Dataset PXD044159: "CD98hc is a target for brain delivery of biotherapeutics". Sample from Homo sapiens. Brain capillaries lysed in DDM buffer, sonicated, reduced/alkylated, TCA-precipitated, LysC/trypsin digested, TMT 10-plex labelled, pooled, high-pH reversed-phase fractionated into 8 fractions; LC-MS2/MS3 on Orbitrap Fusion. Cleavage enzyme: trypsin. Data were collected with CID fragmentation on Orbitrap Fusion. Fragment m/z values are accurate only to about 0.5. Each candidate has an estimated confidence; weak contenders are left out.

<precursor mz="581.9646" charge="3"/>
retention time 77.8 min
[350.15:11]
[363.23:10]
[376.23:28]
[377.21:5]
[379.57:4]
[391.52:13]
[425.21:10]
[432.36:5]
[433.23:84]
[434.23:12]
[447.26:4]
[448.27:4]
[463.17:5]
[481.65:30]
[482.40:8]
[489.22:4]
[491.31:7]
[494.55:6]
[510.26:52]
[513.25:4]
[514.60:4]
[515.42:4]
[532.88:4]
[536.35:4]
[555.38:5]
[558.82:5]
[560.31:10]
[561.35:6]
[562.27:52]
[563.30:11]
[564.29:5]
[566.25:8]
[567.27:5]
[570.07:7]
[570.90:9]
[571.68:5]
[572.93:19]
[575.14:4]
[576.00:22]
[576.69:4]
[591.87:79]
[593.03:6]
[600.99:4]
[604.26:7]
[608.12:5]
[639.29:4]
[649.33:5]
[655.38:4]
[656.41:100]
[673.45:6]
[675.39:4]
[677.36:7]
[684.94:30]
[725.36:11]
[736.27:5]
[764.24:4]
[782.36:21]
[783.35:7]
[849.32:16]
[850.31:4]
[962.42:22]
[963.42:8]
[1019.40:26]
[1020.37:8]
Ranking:
  (+229.16)-C(+57.02)DAC(+57.02)LLGYEGK(+229.16): 0.99
Formula: C69[13C]8H124N16[15N]2O23S2
Bond coverage: 7 of 10
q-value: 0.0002
Species: Homo sapiens
Precursor neutral mass: 1742.872 Da
Residues whose order the peaks leave open: C1-C4
Fragment matches:
363.23 → y4(2+)
376.23 → y1
377.21 → y1 M+1
391.52 → y5(2+)
425.21 → b5(2+)
433.23 → y2
434.23 → y2 M+1
448.27 → y6(2+)
481.65 → b6(2+)
510.26 → b7(2+)
562.27 → y3
563.30 → y3 M+1
591.87 → b8(2+)
656.41 → b9(2+)
684.94 → b10(2+)
725.36 → y4
736.27 → b4
782.36 → y5
783.35 → y5 M+1
849.32 → b5
850.31 → b5 M+1
962.42 → b6
963.42 → b6 M+1
1019.40 → b7
1020.37 → b7 M+1